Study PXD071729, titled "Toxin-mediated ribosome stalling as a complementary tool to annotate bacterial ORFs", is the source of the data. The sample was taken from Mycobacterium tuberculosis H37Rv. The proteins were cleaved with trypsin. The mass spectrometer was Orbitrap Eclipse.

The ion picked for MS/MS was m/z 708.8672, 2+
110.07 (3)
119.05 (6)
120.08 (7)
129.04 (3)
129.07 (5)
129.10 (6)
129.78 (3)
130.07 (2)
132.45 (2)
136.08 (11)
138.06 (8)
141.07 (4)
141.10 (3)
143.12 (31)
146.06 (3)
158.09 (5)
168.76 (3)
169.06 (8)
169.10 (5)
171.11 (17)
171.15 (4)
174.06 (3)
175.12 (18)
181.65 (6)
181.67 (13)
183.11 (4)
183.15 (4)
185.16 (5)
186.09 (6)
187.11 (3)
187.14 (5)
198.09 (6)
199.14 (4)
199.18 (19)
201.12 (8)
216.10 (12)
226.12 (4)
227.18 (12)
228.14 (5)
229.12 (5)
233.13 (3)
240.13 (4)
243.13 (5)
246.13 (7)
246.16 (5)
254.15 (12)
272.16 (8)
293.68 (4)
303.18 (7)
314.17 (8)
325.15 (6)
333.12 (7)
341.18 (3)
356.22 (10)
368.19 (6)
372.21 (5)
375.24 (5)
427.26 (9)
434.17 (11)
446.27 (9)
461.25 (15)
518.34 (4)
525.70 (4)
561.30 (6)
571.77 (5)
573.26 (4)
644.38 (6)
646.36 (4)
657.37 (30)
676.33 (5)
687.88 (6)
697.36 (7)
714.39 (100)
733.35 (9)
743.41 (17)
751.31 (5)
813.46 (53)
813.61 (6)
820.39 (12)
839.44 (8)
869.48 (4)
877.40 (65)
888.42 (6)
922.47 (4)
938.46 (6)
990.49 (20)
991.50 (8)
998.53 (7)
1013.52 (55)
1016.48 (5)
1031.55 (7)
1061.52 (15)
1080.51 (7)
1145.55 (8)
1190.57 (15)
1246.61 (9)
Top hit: ILEAIGSGDDSLAR (90%)
Mods: none
Formula: C59H101N17O23
Precursor error: -4.1 ppm
Intensity explained: 27%
Bond coverage: 11 of 13
Protein: Probable transcriptional regulatory protein (Probably GntR-family) (Rv3060c, P95098)
Taxon: Mycobacterium tuberculosis
Peak assignments:
y1-NH3 158.09
y1 175.12
a2 199.18
b2 227.18
y2 246.16
internal-SLA-H2O 254.15
internal-SLA 272.16
internal-LEA 314.17
b3 356.22
b4 427.26
y4 446.27
y5 561.30
y6 676.33
y7 733.35
y8 820.39
y9 877.40
y10 990.49
y11 1061.52
y12 1190.57